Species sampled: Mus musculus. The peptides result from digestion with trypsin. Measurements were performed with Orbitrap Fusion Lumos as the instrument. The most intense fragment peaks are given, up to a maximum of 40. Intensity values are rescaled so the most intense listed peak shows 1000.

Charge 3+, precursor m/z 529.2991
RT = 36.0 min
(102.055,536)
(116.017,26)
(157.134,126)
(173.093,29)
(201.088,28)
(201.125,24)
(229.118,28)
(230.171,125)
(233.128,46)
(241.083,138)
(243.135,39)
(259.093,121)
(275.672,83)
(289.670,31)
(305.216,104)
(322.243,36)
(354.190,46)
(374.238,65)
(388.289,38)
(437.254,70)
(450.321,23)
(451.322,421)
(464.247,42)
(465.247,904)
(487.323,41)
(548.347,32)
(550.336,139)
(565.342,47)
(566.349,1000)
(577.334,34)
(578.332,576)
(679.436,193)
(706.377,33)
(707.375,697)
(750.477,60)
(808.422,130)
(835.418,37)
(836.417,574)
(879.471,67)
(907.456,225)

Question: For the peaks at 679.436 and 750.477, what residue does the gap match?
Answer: gap=71.041; residue=alanine (A); residue mass=71.037

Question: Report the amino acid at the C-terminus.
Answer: It is lysine (K).

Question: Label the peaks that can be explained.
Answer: 451.322 -> y1 +K(tmtpro); 566.349 -> y2 +D; 679.436 -> y3 +I; 750.477 -> y4 +A; 465.247 -> b1 +(tmtpro)-C(cam); 578.332 -> b2 +I; 707.375 -> b3 +E; 836.417 -> b4 +E; 907.456 -> b5 +A; 437.254 -> a1; 550.336 -> a2; 808.422 -> a4; 173.093 -> internal EA-28; 201.088 -> internal EA; 201.125 -> internal ID-28; 229.118 -> internal ID; 241.083 -> internal EE-18; 243.135 -> internal IE; 259.093 -> internal EE; 102.055 -> immonium E; 305.216 -> whole tag

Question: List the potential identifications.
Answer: (tmtpro)-C(cam)IEEAIDK(tmtpro)
Probability: 0.99

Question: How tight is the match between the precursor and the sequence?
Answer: m/z (calc) = 529.2966; error = +4.8 ppm.